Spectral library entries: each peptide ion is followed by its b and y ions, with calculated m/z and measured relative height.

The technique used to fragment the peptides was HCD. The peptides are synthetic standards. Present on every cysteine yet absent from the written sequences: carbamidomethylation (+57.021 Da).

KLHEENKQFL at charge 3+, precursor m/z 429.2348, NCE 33
moz:132.102 | ab:100 | id:y1
moz:190.126 | ab:3 | id:b3 2+
moz:242.186 | ab:11 | id:b2
moz:254.648 | ab:5 | id:b4 2+
moz:279.170 | ab:36 | id:y2
moz:319.169 | ab:8 | id:b5 2+
moz:376.190 | ab:5 | id:b6 2+
moz:379.245 | ab:29 | id:b3
moz:440.238 | ab:33 | id:b7 2+
moz:504.267 | ab:20 | id:b8 2+
moz:508.288 | ab:11 | id:b4
moz:522.759 | ab:4 | id:y8 2+
moz:535.324 | ab:7 | id:y4
moz:577.801 | ab:6 | id:b9 2+
moz:637.330 | ab:10 | id:b5
moz:649.367 | ab:9 | id:y5
moz:751.373 | ab:29 | id:b6
moz:879.468 | ab:21 | id:b7

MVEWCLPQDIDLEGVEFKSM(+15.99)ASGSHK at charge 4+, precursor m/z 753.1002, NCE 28
moz:147.113 | ab:28 | id:y1
moz:231.116 | ab:31 | id:b2
moz:284.172 | ab:8 | id:y2
moz:360.159 | ab:36 | id:b3
moz:428.225 | ab:7 | id:y4
moz:474.732 | ab:6 | id:y9 2+
moz:515.257 | ab:9 | id:y5
moz:546.238 | ab:15 | id:b4
moz:548.266 | ab:27 | id:y10 2+
moz:586.294 | ab:17 | id:y6
moz:612.788 | ab:27 | id:y11 2+
moz:662.322 | ab:22 | id:y12 2+
moz:690.832 | ab:100 | id:y13 2+
moz:706.269 | ab:29 | id:b5
moz:731.016 | ab:75 | id:y20 3+
moz:755.354 | ab:80 | id:y14 2+
moz:811.896 | ab:26 | id:y15 2+
moz:819.353 | ab:69 | id:b6
moz:820.362 | ab:50 | id:y8
moz:869.409 | ab:76 | id:y16 2+
moz:925.951 | ab:25 | id:y17 2+
moz:983.465 | ab:52 | id:y18 2+
moz:1047.494 | ab:15 | id:y19 2+
moz:1096.020 | ab:48 | id:y20 2+
moz:1152.562 | ab:10 | id:y21 2+
moz:1159.491 | ab:14 | id:b9
moz:1224.568 | ab:7 | id:y11
moz:1387.602 | ab:10 | id:b11

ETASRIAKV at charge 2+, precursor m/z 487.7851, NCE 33
moz:118.086 | ab:25 | id:y1
moz:231.098 | ab:16 | id:b2
moz:246.181 | ab:34 | id:y2
moz:372.740 | ab:7 | id:y7 2+
moz:423.264 | ab:13 | id:y8 2+
moz:429.246 | ab:31 | id:b8 2+
moz:545.268 | ab:12 | id:b5
moz:658.352 | ab:12 | id:b6
moz:673.436 | ab:35 | id:y6
moz:729.389 | ab:50 | id:b7
moz:744.473 | ab:100 | id:y7
moz:845.520 | ab:14 | id:y8
moz:857.484 | ab:29 | id:b8

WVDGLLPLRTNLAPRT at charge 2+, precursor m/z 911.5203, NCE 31
moz:286.155 | ab:2 | id:b2
moz:373.219 | ab:4 | id:y3
moz:444.257 | ab:1 | id:y4
moz:458.203 | ab:1 | id:b4
moz:569.838 | ab:3 | id:y10 2+
moz:571.287 | ab:1 | id:b5
moz:626.380 | ab:2 | id:y11 2+
moz:684.372 | ab:2 | id:b6
moz:711.433 | ab:100 | id:y13 2+
moz:768.946 | ab:4 | id:y14 2+
moz:772.431 | ab:2 | id:y7
moz:851.991 | ab:8 | id:b15 2+
moz:894.508 | ab:5 | id:b8
moz:1449.821 | ab:4 | id:b13

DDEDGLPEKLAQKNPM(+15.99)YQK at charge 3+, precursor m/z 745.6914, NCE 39
moz:147.113 | ab:26 | id:y1
moz:231.061 | ab:100 | id:b2
moz:275.171 | ab:19 | id:y2
moz:360.104 | ab:35 | id:b3
moz:438.235 | ab:41 | id:y3
moz:475.131 | ab:9 | id:b4
moz:532.152 | ab:9 | id:b5
moz:585.270 | ab:4 | id:y4
moz:682.323 | ab:56 | id:y5
moz:682.871 | ab:6 | id:y11 2+
moz:747.393 | ab:4 | id:y12 2+
moz:795.919 | ab:18 | id:y13 2+
moz:796.366 | ab:19 | id:y6
moz:924.461 | ab:11 | id:y7
moz:1052.519 | ab:5 | id:y8
moz:1123.556 | ab:13 | id:y9
moz:1236.641 | ab:7 | id:y10

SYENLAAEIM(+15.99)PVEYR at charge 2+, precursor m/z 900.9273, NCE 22
moz:175.119 | ab:7 | id:y1
moz:251.103 | ab:14 | id:b2
moz:338.182 | ab:27 | id:y2
moz:380.145 | ab:10 | id:b3
moz:467.225 | ab:24 | id:y3
moz:494.188 | ab:20 | id:b4
moz:566.293 | ab:1 | id:y4
moz:597.795 | ab:2 | id:y10 2+
moz:607.272 | ab:51 | id:b5
moz:654.337 | ab:2 | id:y11 2+
moz:663.346 | ab:100 | id:y5
moz:678.309 | ab:32 | id:b6
moz:711.358 | ab:6 | id:y12 2+
moz:749.346 | ab:17 | id:b7
moz:775.880 | ab:8 | id:y13 2+
moz:810.381 | ab:63 | id:y6
moz:878.389 | ab:21 | id:b8
moz:923.466 | ab:46 | id:y7
moz:991.473 | ab:17 | id:b9
moz:1052.508 | ab:60 | id:y8
moz:1123.545 | ab:90 | id:y9
moz:1138.509 | ab:23 | id:b10
moz:1194.582 | ab:90 | id:y10
moz:1235.561 | ab:1 | id:b11
moz:1307.666 | ab:11 | id:y11
moz:1334.630 | ab:4 | id:b12
moz:1421.709 | ab:7 | id:y12
moz:1463.672 | ab:4 | id:b13
moz:1550.752 | ab:1 | id:y13
moz:1626.736 | ab:1 | id:b14

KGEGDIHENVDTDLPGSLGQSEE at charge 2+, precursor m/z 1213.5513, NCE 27
moz:364.135 | ab:4 | id:y3
moz:487.215 | ab:11 | id:b5
moz:492.194 | ab:2 | id:y4
moz:549.215 | ab:9 | id:y5
moz:600.299 | ab:5 | id:b6
moz:662.299 | ab:9 | id:y6
moz:705.810 | ab:3 | id:b13 2+
moz:737.358 | ab:7 | id:b7
moz:749.331 | ab:3 | id:y7
moz:762.352 | ab:6 | id:b14 2+
moz:806.353 | ab:4 | id:y8
moz:866.400 | ab:10 | id:b8
moz:882.905 | ab:4 | id:b17 2+
moz:903.405 | ab:100 | id:y9
moz:939.447 | ab:8 | id:b18 2+
moz:967.958 | ab:3 | id:b19 2+
moz:980.443 | ab:4 | id:b9
moz:1016.490 | ab:17 | id:y10
moz:1031.987 | ab:18 | id:b20 2+
moz:1075.503 | ab:10 | id:b21 2+
moz:1079.512 | ab:12 | id:b10
moz:1131.516 | ab:4 | id:y11
moz:1140.025 | ab:21 | id:b22 2+
moz:1194.539 | ab:10 | id:b11
moz:1295.586 | ab:3 | id:b12
moz:1410.613 | ab:8 | id:b13
moz:1523.697 | ab:15 | id:b14

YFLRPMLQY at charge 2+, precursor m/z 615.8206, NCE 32
moz:182.081 | ab:40 | id:y1
moz:290.666 | ab:1 | id:b4 2+
moz:310.140 | ab:9 | id:y2
moz:311.139 | ab:22 | id:b2
moz:339.192 | ab:5 | id:b5 2+
moz:404.712 | ab:5 | id:b6 2+
moz:423.224 | ab:2 | id:y3
moz:424.223 | ab:2 | id:b3
moz:461.254 | ab:10 | id:b7 2+
moz:525.284 | ab:8 | id:b8 2+
moz:580.324 | ab:33 | id:b4
moz:651.317 | ab:6 | id:y5
moz:677.377 | ab:2 | id:b5
moz:807.418 | ab:15 | id:y6
moz:808.417 | ab:56 | id:b6
moz:920.502 | ab:58 | id:y7
moz:921.502 | ab:100 | id:b7
moz:1049.560 | ab:39 | id:b8
moz:1067.571 | ab:16 | id:y8

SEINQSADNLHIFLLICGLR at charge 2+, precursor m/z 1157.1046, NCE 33
moz:175.119 | ab:44 | id:y1
moz:217.082 | ab:30 | id:b2
moz:505.255 | ab:29 | id:y4
moz:618.339 | ab:37 | id:y5
moz:731.423 | ab:38 | id:y6
moz:827.958 | ab:8 | id:y14 2+
moz:844.507 | ab:31 | id:y7
moz:991.576 | ab:100 | id:y8
moz:1049.067 | ab:10 | id:y18 2+
moz:1072.491 | ab:9 | id:b10
moz:1104.660 | ab:45 | id:y9
moz:1209.549 | ab:12 | id:b11
moz:1241.719 | ab:67 | id:y10
moz:1354.803 | ab:11 | id:y11
moz:1468.846 | ab:12 | id:y12
moz:1583.873 | ab:15 | id:y13

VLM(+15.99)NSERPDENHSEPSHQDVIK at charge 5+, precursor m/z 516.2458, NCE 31
moz:147.113 | ab:100 | id:y1
moz:213.160 | ab:49 | id:b2
moz:260.197 | ab:26 | id:y2
moz:359.265 | ab:22 | id:y3
moz:370.208 | ab:18 | id:y6 2+
moz:426.214 | ab:12 | id:y11 3+
moz:462.251 | ab:76 | id:y8 2+
moz:464.229 | ab:9 | id:y12 3+
moz:474.292 | ab:22 | id:y4
moz:480.217 | ab:9 | id:b12 3+
moz:509.228 | ab:7 | id:b13 3+
moz:570.288 | ab:34 | id:y10 2+
moz:602.351 | ab:29 | id:y5
moz:629.970 | ab:7 | id:y16 3+
moz:638.818 | ab:15 | id:y11 2+
moz:701.976 | ab:40 | id:b18 3+
moz:701.995 | ab:40 | id:y18 3+
moz:739.410 | ab:14 | id:y6
moz:740.009 | ab:76 | id:y19 3+
moz:760.360 | ab:11 | id:y13 2+
moz:789.021 | ab:27 | id:y20 3+
moz:826.442 | ab:10 | id:y7
moz:923.495 | ab:64 | id:y8
moz:1139.569 | ab:12 | id:y10

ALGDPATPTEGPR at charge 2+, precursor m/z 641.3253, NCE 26
moz:175.119 | ab:1 | id:y1
moz:185.128 | ab:30 | id:b2
moz:242.150 | ab:7 | id:b3
moz:272.172 | ab:1 | id:y2
moz:328.672 | ab:1 | id:y6 2+
moz:329.193 | ab:5 | id:y3
moz:357.177 | ab:44 | id:b4
moz:379.196 | ab:1 | id:y7 2+
moz:454.230 | ab:15 | id:b5
moz:458.236 | ab:1 | id:y4
moz:463.241 | ab:70 | id:y9 2+
moz:520.754 | ab:7 | id:y10 2+
moz:525.267 | ab:5 | id:b6
moz:549.265 | ab:4 | id:y11 2+
moz:559.283 | ab:1 | id:y5
moz:605.807 | ab:4 | id:y12 2+
moz:626.314 | ab:15 | id:b7
moz:656.336 | ab:42 | id:y6
moz:757.384 | ab:15 | id:y7
moz:828.421 | ab:9 | id:y8
moz:925.474 | ab:100 | id:y9
moz:953.457 | ab:1 | id:b10
moz:1040.501 | ab:5 | id:y10
moz:1097.522 | ab:30 | id:y11